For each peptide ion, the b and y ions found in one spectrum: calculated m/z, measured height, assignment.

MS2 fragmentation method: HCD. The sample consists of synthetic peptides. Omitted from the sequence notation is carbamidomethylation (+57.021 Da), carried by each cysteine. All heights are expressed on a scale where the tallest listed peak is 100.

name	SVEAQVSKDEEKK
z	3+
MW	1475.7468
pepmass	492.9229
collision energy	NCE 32
peak_mz      rel_int      annotation
147.1128     10           y1
187.1077     27           b2
275.2078     10           y2
316.1503     2            b3
404.2504     3            y3
432.2271     3            y7^2+
481.7613     4            y8^2+
533.2930     5            y4
545.7906     8            y9^2+
581.3091     25           y10^2+
645.8304     100          y11^2+
648.3199     7            y5
695.3646     5            y12^2+
776.4149     5            y6
863.4469     22           y7
962.5153     13           y8
1090.5739    2            y9

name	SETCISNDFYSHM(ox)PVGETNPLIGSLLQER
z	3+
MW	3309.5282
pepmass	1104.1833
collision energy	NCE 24
peak_mz      rel_int      annotation
175.1190     7            y1
217.0819     9            b2
304.1616     7            y2
318.1296     5            b3
432.2201     9            y3
478.1602     14           b4
545.3042     14           y4
563.3350     35           y10^2+
591.2443     16           b5
620.3564     5            y11^2+
745.4203     12           y6
794.8058     2            b13^2+
802.4418     100          y7
861.9729     9            y16^2+
892.8663     7            b15^2+
915.5258     40           y8
985.8984     9            b17^2+
1028.6099    9            y9
1036.4222    9            b18^2+
1047.5360    12           y19^2+
1093.4437    21           b19^2+
1125.6626    77           y10
1129.0677    7            y20^2+
1141.9701    7            b20^2+
1198.5121    9            b21^2+
1202.6019    7            y21^2+
1239.7056    16           y11
1255.0542    9            b22^2+
1260.1154    5            y22^2+
1317.1368    7            y23^2+
1340.7533    14           y12
1360.6528    30           y24^2+
1417.1949    9            y25^2+
1526.8173    16           y14
1588.6042    2            b13
1722.9385    2            y16
1784.7255    2            b15

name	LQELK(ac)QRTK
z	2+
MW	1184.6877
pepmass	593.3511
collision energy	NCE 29
peak_mz      rel_int      annotation
147.1128     19           y1
242.1499     63           b2
248.1605     5            y2
371.1925     33           b3
404.2616     12           y3
472.7798     24           y7^2+
484.2766     3            b4
532.3202     27           y4
536.8091     39           y8^2+
702.4257     36           y5
815.5098     41           y6
938.5418     5            b7
944.5524     100          y7
1072.6110    4            y8

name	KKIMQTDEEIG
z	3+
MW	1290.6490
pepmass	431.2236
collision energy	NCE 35
peak_mz      rel_int      annotation
129.1022     100          b2^2+
189.1234     45           y2
257.1972     24           b2
365.7177     2            b6^2+
370.2813     30           b3
423.2311     66           b7^2+
487.7524     27           b8^2+
501.3217     20           b4
552.2737     20           b9^2+
629.3803     23           b5
730.4280     14           b6
845.4550     33           b7
974.4976     37           b8
1103.5402    11           b9

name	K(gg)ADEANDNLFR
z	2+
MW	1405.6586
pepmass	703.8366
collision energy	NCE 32
peak_mz      rel_int      annotation
175.1190     19           y1
314.1823     15           b2
322.1874     11           y2
429.2092     10           b3
435.2714     4            y3
549.3143     25           y4
558.2518     5            b4
629.2889     6            b5
664.3413     8            y5
778.3842     27           y6
849.4213     41           y7
978.4639     36           y8
1093.4908    100          y9
1164.5280    52           y10

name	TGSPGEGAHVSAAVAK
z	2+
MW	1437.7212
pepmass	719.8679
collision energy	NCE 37
peak_mz      rel_int      annotation
147.1128     58           y1
159.0764     51           b2
218.1499     80           y2
246.1084     21           b3
317.2183     17           y3
343.1612     2            b4
388.2554     12           y4
391.7296     11           y8^2+
447.2092     5            b10^2+
455.7589     8            y10^2+
459.2926     11           y5
520.2802     8            y11^2+
529.2253     2            b6
546.3246     43           y6
548.7909     21           y12^2+
597.3173     100          y13^2+
640.8333     13           y14^2+
645.3930     26           y7
657.2839     2            b8
782.4519     34           y8
794.3428     16           b9
853.4890     10           y9
893.4112     15           b10
910.5105     28           y10
980.4432     7            b11
1039.5531    8            y11
1051.4803    8            b12
1096.5746    28           y12
1122.5175    22           b13
1193.6273    23           y13
1221.5858    7            b14
1292.6229    2            b15

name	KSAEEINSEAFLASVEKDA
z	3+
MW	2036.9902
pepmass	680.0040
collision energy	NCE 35
peak_mz      rel_int      annotation
205.0819     26           y2
216.1343     6            b2
287.1714     4            b3
333.1768     100          y3
386.6954     4            b7^2+
416.2140     15           b4
430.2114     19           b8^2+
462.2195     66           y4
490.2584     2            y9^2+
494.7327     26           b9^2+
530.2513     36           b10^2+
545.2566     28           b5
561.2878     28           y5
603.7855     6            b11^2+
648.3199     77           y6
658.3406     40           b6
660.3275     6            b12^2+
719.3570     98           y7
772.3835     30           b7
832.4411     32           y8
859.4156     21           b8
974.9786     4            b18^2+
979.5095     13           y9
988.4582     32           b9
1050.5466    6            y10
1059.4952    77           b10
1206.5637    43           b11

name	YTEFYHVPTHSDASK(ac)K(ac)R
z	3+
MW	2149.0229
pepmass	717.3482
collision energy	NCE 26
peak_mz      rel_int      annotation
265.1183     34           b2
506.7621     17           y8^2+
605.8124     90           y10^2+
638.2933     12           b10^2+
655.3466     50           y11^2+
673.3992     29           y5
681.8093     14           b11^2+
723.8760     52           y12^2+
788.4261     19           y6
805.4077     58           y13^2+
841.3515     12           b6
875.4581     51           y7
878.9419     66           y14^2+
940.4199     51           b7
943.4632     100          y15^2+
993.9871     42           y16^2+
1138.5204    10           b9
1210.6174    52           y10

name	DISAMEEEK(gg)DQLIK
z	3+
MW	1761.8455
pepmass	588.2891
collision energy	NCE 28
peak_mz      rel_int      annotation
147.1128     17           y1
187.1441     3            y3^2+
229.1183     29           b2
260.1969     11           y2
316.1503     8            b3
373.2809     4            y3
387.1874     1            b4
494.2771     2            y7^2+
501.3395     4            y4
616.3665     10           y5
623.3197     8            y9^2+
688.8400     30           y10^2+
724.3585     14           y11^2+
767.8745     100          y12^2+
858.5043     10           y6
987.5469     11           y7
1116.5895    15           y8
1245.6321    10           y9
1376.6726    2            y10

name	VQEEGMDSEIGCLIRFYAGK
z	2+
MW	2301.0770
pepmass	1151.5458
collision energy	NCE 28
peak_mz      rel_int      annotation
228.1343     33           b2
275.1714     33           y3
741.4042     67           y6
789.3083     33           b7
908.9396     33           y16^2+
973.4609     67           y17^2+
1037.9823    100          y18^2+
1184.6245    100          y10
1297.7085    33           y11
1513.7832    67           y13